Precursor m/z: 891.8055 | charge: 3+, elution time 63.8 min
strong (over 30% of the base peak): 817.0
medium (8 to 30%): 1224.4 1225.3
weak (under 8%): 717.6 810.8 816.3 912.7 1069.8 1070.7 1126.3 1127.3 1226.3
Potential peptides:
1. IIPVIWQTSSDGEFDYHKPLLSK (0.60)
Ion assignments: 1069.8: y18 2+, 1224.4: y21 2+

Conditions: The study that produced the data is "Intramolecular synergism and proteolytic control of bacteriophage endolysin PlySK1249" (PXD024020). Organisms in this study: Streptococcus agalactiae FSL S3-026 and Streptococcus dysgalactiae subsp. equisimilis SK1249. The digesting enzyme was trypsin. Fragment masses are of low resolution, good to about 0.5 m/z.